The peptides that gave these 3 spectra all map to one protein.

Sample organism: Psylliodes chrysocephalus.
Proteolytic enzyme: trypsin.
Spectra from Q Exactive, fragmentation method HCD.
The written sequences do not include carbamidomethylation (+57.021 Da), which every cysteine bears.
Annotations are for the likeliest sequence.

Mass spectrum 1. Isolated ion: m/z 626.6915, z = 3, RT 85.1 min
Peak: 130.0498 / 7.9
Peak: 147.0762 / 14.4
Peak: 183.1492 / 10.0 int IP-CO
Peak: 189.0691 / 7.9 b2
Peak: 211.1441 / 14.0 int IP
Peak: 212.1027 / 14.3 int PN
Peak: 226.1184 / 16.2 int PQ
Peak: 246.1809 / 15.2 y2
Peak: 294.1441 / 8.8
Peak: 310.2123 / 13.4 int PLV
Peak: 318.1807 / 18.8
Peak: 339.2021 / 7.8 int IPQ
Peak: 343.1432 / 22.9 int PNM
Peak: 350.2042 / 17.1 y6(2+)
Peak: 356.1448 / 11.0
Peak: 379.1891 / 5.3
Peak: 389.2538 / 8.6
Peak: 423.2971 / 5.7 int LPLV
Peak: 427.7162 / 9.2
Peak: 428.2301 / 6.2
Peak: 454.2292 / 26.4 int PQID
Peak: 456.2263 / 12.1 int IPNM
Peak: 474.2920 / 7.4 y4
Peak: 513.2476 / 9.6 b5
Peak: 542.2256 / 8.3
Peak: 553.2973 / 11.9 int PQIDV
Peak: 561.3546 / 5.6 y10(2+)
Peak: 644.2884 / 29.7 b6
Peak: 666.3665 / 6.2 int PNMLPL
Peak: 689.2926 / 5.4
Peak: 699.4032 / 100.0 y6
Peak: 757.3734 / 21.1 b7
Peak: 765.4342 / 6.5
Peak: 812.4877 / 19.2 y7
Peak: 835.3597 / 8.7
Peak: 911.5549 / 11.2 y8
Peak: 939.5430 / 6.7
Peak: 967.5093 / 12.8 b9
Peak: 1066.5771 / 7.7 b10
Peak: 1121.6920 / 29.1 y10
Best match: MGIPNMLPLVIPQIDVK - 99%

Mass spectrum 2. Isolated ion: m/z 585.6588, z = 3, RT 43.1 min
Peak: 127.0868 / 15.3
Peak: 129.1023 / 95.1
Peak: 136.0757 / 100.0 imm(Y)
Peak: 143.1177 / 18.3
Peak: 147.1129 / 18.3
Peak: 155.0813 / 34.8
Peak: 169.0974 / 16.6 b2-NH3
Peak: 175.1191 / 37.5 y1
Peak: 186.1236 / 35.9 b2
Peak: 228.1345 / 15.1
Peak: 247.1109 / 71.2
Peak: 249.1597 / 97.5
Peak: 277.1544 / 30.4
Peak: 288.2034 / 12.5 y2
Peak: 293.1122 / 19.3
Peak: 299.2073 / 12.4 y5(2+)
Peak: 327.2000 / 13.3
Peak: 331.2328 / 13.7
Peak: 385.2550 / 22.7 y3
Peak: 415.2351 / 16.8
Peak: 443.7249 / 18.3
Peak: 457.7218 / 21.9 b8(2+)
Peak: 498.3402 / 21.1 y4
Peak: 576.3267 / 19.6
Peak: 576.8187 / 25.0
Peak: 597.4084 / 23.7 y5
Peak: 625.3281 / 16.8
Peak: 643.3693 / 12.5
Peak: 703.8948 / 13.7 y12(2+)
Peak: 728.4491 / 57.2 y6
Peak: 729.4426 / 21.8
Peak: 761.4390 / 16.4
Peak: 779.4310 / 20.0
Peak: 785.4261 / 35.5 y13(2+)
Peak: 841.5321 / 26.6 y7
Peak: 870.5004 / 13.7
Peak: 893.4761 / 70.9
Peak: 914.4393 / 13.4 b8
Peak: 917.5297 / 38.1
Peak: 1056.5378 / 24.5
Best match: GKYEIEGHIMVLPIR - 99%
Another precursor seems to contribute: IYNSFDVALK (2+), giving y1 147.1129, b2 277.1544, y3 331.2328, y7 779.4310, y8 893.4761, y9 1056.5378

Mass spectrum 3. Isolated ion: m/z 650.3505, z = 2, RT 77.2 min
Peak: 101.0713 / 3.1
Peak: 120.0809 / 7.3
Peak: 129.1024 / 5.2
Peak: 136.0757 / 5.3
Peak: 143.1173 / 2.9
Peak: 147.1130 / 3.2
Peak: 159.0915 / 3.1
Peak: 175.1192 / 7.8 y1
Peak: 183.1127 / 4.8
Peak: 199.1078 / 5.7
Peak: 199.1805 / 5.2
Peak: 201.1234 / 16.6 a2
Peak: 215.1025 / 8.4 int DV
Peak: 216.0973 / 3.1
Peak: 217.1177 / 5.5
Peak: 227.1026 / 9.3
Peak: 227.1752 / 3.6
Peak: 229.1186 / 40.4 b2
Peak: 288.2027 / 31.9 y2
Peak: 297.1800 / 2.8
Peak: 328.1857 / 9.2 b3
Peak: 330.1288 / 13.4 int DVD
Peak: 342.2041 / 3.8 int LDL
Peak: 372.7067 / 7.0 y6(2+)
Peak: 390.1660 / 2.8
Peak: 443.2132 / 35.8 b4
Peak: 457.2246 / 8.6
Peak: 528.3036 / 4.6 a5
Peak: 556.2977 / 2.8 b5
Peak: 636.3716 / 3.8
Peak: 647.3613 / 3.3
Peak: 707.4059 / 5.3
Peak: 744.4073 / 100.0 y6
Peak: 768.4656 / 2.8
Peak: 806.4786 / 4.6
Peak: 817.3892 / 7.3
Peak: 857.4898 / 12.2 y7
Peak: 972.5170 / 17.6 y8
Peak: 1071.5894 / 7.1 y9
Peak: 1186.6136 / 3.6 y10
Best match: LDVDIPMLDLR - 99%

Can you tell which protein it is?
Protein takeout-like (PSYICH_LOCUS11218, A0A9P0CZE0).

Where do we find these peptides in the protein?
MGIPNMLPLVIPQIDVK (76-92), LDVDIPMLDLR (128-138), GKYEIEGHIMVLPIR (139-153).

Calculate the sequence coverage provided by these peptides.
Covered residues: 43/263 (16%).